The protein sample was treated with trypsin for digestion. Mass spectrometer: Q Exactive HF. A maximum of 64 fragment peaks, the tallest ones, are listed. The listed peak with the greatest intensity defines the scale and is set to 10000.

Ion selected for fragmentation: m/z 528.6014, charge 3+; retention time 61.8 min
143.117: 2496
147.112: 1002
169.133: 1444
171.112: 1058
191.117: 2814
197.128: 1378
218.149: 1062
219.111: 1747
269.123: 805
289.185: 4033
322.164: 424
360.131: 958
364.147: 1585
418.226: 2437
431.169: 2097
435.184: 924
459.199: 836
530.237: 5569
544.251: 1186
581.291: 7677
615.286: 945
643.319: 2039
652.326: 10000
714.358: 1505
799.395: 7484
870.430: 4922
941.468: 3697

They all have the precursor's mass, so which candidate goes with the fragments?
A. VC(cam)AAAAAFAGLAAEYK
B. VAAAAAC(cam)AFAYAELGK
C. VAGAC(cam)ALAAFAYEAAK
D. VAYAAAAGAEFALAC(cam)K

C - VAGAC(cam)ALAAFAYEAAK. Per candidate, the matched b and y ions number 4 for A, 3 for B, 14 for C and 2 for D.

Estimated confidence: 99%
Peak identities: 143.117 a2+, 147.112 y1+, 171.112 b2+, 191.117 int(AF-CO), 218.149 y2+, 219.111 int(AF), 289.185 y3+, 360.131 int(AGAC(cam)), 364.147 int(AYE), 418.226 y4+, 435.184 int(AYEA), 459.199 b5+, 530.237 b6+, 581.291 y5+, 643.319 b7+, 652.326 y6+, 714.358 b8+, 799.395 y7+, 870.430 y8+, 941.468 y9+